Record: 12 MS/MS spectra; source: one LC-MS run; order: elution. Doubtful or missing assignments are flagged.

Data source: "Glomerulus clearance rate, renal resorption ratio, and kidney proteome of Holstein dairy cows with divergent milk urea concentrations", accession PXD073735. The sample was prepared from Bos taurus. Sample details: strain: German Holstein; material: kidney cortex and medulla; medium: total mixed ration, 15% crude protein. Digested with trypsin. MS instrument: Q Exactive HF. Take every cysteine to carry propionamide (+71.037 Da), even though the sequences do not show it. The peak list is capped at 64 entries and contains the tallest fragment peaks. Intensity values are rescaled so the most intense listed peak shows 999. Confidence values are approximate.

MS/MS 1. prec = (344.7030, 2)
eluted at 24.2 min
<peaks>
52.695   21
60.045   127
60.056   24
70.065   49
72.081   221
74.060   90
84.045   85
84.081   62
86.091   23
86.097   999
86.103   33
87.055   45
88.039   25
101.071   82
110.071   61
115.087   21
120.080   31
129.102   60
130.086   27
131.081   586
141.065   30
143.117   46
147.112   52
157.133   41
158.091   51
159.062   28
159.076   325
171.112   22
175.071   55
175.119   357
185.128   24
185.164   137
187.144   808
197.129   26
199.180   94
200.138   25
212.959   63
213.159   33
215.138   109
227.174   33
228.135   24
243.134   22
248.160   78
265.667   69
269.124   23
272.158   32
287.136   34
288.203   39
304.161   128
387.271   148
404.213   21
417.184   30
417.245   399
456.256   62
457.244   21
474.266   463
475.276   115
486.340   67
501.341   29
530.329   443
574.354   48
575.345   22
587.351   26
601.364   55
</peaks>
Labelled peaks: y1 +K at 147.112, y4 +QAA at 417.245, y5 +L at 530.329, y5^2+ at 265.667, y6 +A at 601.364, b2 +SA at 159.076, b3 +L at 272.158, y1-H2O at 129.102, y1-NH3 at 130.086, y2-H2O at 200.138, b2-H2O at 141.065, a1 at 60.045, a2 at 131.081, AL-CO internal at 157.133, AL internal at 185.128, imm(Q-NH3) at 84.045, imm(K-NH3) at 84.081, imm(L/I) at 86.097, imm(Q) at 101.071
Peptide: SALQAAK, 0.80; else something else, 0.20

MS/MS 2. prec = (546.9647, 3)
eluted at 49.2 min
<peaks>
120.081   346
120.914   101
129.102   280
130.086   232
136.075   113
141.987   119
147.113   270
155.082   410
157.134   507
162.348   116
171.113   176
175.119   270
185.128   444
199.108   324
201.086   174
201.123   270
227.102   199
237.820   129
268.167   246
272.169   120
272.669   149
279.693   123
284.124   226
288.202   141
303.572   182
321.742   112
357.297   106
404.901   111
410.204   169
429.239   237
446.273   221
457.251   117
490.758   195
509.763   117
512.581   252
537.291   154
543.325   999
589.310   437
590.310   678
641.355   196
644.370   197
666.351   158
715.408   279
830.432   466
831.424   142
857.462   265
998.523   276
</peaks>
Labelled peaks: y1 +R at 175.119, y2 +I at 288.202, y4 +GT at 446.273, y5 +P at 543.325, y5^2+ at 272.169, y6 +T at 644.370, y7 +A at 715.408, y8 +D at 830.432, y10 +PA at 998.523, b2 +AL at 185.128, b7 at 641.355, y4-NH3 at 429.239, y10-H2O^2+ at 490.758, a2 at 157.134, PAD internal at 284.124
Peptide: ALIGATNPADATPGTIR, 0.99
Cleavages seen: 9 of 16 | Protein's organism: Bos taurus

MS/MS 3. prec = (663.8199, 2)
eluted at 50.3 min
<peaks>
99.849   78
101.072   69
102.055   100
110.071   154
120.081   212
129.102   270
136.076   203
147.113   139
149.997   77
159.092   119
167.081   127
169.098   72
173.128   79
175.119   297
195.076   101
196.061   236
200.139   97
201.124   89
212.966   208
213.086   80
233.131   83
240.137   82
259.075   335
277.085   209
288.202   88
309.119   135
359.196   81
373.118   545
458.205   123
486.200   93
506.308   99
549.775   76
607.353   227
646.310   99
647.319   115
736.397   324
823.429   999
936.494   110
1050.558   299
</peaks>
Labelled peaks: y1 +R at 175.119, y2 +I at 288.202, y4 +AF at 506.308, y5 +T at 607.353, y6 +E at 736.397, y7 +S at 823.429, y9 +NL at 1050.558, b2 +EM[+15.9949] at 277.085, b2-CH4SO at 213.086, b2-H2O at 259.075, b3-H2O at 373.118, b4-H2O at 486.200, a1 at 102.055, LS-CO internal at 173.128, LS internal at 201.124, imm(F) at 120.081
Peptide: EM[+15.9949]NLSETAFIR, 0.99
Cleavages seen: 7 of 10 | Protein's organism: Bos taurus

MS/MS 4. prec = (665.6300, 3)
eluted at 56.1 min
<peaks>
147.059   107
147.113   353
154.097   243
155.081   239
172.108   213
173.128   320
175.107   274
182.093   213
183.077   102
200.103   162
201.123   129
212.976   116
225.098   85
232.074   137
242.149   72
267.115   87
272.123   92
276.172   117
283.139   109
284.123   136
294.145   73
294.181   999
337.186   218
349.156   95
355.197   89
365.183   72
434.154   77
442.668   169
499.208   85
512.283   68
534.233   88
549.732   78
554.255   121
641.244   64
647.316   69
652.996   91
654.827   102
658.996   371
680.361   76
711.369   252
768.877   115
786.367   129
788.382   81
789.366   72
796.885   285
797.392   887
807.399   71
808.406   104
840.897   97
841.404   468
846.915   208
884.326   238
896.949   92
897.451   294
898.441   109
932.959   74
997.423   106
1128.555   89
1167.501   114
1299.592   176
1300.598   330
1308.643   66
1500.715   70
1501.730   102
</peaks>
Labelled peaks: y2 +GV at 175.107, y3 +C at 349.156, y5 +QG at 534.233, y6 +I at 647.316, b2 +SH at 225.098, b5 +CQN at 641.244, b7 +QD at 884.326, b7^2+ at 442.668, b8 +L at 997.423, b8^2+ at 499.208, b9^2+ +T at 549.732, b7-NH3^2+ at 434.154
Peptide: SHCQNQDLTSYIQGCGV, 0.90
Cleavages seen: 9 of 16 | Protein's organism: Bos taurus

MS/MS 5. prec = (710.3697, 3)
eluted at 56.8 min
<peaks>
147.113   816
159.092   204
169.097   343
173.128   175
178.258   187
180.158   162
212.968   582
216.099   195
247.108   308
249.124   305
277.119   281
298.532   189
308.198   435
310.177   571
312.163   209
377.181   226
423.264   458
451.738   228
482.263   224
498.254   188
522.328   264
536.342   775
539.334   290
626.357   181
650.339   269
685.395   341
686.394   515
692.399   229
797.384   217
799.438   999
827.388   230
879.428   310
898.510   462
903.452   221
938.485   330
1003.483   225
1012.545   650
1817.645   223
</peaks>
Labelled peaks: y1 +K at 147.113, y2 +Y at 310.177, y3 +L at 423.264, y4 +V at 522.328, y5 +Y at 685.395, y6 +N at 799.438, y7 +V at 898.510, y8 +N at 1012.545, b2 +FE at 277.119, b6 at 686.394, b8^2+ +TD at 451.738, a2 at 249.124, PA internal at 169.097, NT internal at 216.099, VNY internal at 377.181
Peptide: FEKPAITDNTNVNYVLYK, 0.99
Cleavages seen: 11 of 17 | Protein's organism: Bos taurus

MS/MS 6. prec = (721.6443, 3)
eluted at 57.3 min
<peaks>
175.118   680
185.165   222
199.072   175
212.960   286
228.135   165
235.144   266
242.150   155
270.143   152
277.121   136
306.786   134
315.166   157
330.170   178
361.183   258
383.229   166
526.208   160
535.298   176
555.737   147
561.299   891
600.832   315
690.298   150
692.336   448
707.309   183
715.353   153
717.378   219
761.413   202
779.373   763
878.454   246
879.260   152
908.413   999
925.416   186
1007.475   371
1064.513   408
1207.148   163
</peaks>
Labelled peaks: y1 +R at 175.118, y3 +AD at 361.183, y5 +SL at 561.299, y6 +M at 692.336, y7 +S at 779.373, y8 +E at 908.413, y9 +V at 1007.475, y10 +G at 1064.513, b7 at 707.309
Peptide: NGSYDIGM[+15.9949]ACGVESMSLADR, 0.90
Cleavages seen: 9 of 19 | Protein's organism: Bos taurus

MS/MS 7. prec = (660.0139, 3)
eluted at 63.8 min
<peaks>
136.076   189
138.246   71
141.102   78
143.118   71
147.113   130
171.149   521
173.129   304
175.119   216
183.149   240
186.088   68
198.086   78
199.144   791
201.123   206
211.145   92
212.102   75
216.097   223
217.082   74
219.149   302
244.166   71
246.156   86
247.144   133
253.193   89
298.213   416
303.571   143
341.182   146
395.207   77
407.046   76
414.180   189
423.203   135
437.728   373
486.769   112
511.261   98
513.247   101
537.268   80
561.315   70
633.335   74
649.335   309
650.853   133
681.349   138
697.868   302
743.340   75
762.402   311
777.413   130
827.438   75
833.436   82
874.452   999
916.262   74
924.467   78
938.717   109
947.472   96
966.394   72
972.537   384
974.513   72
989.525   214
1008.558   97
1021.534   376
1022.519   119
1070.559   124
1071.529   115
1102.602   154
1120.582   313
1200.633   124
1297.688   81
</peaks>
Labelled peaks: y1 +K at 147.113, y7 at 762.402, y9 +PI at 972.537, y9^2+ at 486.769, y11 +PM at 1200.633, y12 +P at 1297.688, y12^2+ at 649.335, y13^2+ +P at 697.868, b2 +SL at 201.123, b7 at 681.349, a2 at 173.129, precursor^2+ at 989.525, PPPM internal at 423.203
Peptide: SLSQPAPPPMPILSQSEAK, 0.90
Cleavages seen: 7 of 18 | Protein's organism: Bos taurus

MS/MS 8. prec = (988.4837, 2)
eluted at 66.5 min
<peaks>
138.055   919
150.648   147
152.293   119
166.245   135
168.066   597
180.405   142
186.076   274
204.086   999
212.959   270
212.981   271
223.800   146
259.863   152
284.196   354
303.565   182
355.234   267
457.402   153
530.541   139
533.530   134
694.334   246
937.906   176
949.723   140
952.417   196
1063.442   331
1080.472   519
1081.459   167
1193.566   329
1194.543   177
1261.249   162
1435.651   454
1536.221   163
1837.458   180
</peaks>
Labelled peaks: y6 at 694.334, y8 +EE at 952.417, y9 +Q at 1080.472, y10 +I at 1193.566, y12 +NQ at 1435.651, b3 +GLL at 284.196, b4 +A at 355.234, y9-NH3 at 1063.442
Peptide: GLLAWNQIQEESEETTK, 0.90
Cleavages seen: 7 of 16 | Protein's organism: Bos taurus

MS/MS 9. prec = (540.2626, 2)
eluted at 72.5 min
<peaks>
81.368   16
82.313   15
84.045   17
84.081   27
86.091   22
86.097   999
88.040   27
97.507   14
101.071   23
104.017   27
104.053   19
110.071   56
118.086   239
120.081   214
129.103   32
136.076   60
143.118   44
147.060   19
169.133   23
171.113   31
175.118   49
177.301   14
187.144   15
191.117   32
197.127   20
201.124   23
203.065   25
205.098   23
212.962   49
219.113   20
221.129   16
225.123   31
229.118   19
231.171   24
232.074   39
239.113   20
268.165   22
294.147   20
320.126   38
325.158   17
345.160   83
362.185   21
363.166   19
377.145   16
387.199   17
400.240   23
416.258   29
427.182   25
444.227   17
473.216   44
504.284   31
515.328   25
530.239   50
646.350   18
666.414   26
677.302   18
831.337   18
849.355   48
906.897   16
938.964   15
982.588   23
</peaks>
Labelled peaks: y1 +V at 118.086, y2 +I at 231.171, b2 +CG at 232.074, b3 +L at 345.160, b4 +Q at 473.216, b5 +G at 530.239, b6 +F at 677.302, b8 +DG at 849.355, b8-H2O at 831.337, a1 at 147.060, GL-CO internal at 143.118, GL internal at 171.113, GF internal at 205.098, GFD internal at 320.126, GFDG internal at 377.145, imm(Q-NH3) at 84.045, imm(L/I) at 86.097, imm(D) at 88.040, imm(Q) at 101.071, imm(F) at 120.081
Peptide: CGLQGFDGIV, 0.99
Cleavages seen: 7 of 9 | Protein's organism: Bos taurus

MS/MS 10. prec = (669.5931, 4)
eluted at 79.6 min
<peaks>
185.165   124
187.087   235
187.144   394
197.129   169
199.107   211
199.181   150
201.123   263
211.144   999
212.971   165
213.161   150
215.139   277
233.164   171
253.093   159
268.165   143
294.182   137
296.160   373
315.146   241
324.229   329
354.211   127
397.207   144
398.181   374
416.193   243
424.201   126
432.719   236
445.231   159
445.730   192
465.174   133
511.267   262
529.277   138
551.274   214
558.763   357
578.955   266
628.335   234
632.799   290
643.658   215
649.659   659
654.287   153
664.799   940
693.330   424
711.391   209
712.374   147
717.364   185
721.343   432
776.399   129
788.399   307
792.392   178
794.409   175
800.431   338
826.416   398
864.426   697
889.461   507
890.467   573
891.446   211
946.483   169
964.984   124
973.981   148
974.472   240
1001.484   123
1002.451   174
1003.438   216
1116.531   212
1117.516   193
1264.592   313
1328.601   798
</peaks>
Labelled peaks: y5 at 654.287, y7 +PL at 864.426, y7^2+ at 432.719, y8 +H at 1001.484, y9 +D at 1116.531, y9^2+ at 558.763, y11 +PD at 1328.601, y11^2+ at 664.799, y12^2+ +I at 721.343, y14^2+ +PI at 826.416, y14^3+ at 551.274, y17^2+ +PPT at 973.981, y17^3+ at 649.659, b3 +AGW at 315.146, b4 +T at 416.193, b5 +I at 529.277, b6 +V at 628.335, y7-CH4SO at 800.431, y7-NH3^2+ at 424.201, y11-CH4SO at 1264.592, y11-CH4SO^2+ at 632.799, y14-CH4SO^2+ at 794.409, y17-H2O^2+ at 964.984, b4-H2O at 398.181, b5-H2O at 511.267, b7-H2O at 711.391, IV-CO internal at 185.165, TI-CO internal at 187.144, TI-H2O internal at 197.129, TP internal at 199.107, VT internal at 201.123, PI internal at 211.144, IV internal at 213.161, TI internal at 215.139, DH internal at 253.093, TPP internal at 296.160, PII internal at 324.229, TPPT internal at 397.207, PDDH internal at 465.174
Peptide: AGWTIVTPPTPIIPDDHPLWM[+15.9949]SSK, 0.99
Cleavages seen: 12 of 23

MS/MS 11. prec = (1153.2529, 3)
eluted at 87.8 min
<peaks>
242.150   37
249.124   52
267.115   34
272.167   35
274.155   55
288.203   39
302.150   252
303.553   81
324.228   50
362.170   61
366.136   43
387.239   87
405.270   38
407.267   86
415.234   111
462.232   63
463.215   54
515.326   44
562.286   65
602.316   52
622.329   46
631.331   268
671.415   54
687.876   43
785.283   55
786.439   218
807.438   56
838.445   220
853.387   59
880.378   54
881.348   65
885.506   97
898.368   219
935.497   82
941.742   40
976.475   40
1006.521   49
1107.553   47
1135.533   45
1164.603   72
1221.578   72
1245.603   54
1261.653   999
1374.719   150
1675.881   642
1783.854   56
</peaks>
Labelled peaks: y2 +IR at 288.203, y5 +GGI at 515.326, y7 +EY at 807.438, y8 +Q at 935.497, y9 +A at 1006.521, y11 +GT at 1164.603, y12 +P at 1261.653, y12^2+ at 631.331, y13 +L at 1374.719, y13^2+ at 687.876, y16 +PGF at 1675.881, y16^2+ at 838.445, b6 at 785.283, b7 +I at 898.368, b10 +PLI at 1221.578, y12-H2O^2+ at 622.329, b7-H2O at 880.378, b7-NH3 at 881.348, TF internal at 249.124, PGF internal at 302.150, IPL internal at 324.228, FVD internal at 362.170, PGFL internal at 415.234, SFNI internal at 462.232, TFVD internal at 463.215, PLITFV internal at 671.415
Peptide: FCDSFNIPLITFVDVPGFLPGTAQEYGGIIR, 0.90
Cleavages seen: 12 of 30 | Protein's organism: Bos taurus

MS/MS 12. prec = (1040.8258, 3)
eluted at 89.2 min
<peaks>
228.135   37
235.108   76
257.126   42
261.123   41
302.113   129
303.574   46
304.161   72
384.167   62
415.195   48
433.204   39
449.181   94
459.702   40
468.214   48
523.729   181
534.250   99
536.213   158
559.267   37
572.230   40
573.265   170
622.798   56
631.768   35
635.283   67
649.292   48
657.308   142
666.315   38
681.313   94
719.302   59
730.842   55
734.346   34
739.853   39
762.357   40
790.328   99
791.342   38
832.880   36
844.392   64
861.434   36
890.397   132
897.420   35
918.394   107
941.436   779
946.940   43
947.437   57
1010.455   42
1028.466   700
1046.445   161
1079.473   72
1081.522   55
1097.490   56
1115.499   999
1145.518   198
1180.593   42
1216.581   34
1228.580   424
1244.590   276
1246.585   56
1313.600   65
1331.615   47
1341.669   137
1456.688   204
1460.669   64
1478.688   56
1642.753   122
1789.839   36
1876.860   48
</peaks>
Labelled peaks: y2 +ER at 304.161, y3 +E at 433.204, y4 +T at 534.250, y5 +F at 681.313, y6 +Y at 844.392, y7 +P at 941.436, y8 +S at 1028.466, y9 +S at 1115.499, y10 +L at 1228.580, y11 +L at 1341.669, y12 +D at 1456.688, y13 +W at 1642.753, y14 +F at 1789.839, y15 +S at 1876.860, b3 +M[+15.9949]HV at 384.167, b5 +GM at 572.230, b6 +F at 719.302, b7 +A at 790.328, b8 +Q at 918.394, b8^2+ at 459.702, b9 +Q at 1046.445, b9^2+ at 523.729, b10 +V at 1145.518, b10^2+ at 573.265, b11 +V at 1244.590, b11^2+ at 622.798, b12 +S at 1331.615, b12^2+ at 666.315, b13 +F at 1478.688, b13^2+ at 739.853, b14^2+ +W at 832.880, b15^2+ +D at 890.397, b16^2+ +L at 946.940, y3-H2O at 415.195, y8-H2O at 1010.455, y9-H2O at 1097.490, b11-CH4SO at 1180.593, b12-H2O at 1313.600, b12-H2O^2+ at 657.308, b13-H2O at 1460.669, b13-H2O^2+ at 730.842, b19-H2O^2+ at 1081.522, QV internal at 228.135, SF internal at 235.108, QQ internal at 257.126, PY internal at 261.123, WD internal at 302.113, FWD internal at 449.181, SFWD internal at 536.213, b16^2+ isotope at 947.437
Peptide: M[+15.9949]HVGMFAQQVVSFWDLLSSPYFTEER, 0.95
Cleavages seen: 21 of 25 | Protein's organism: Bos taurus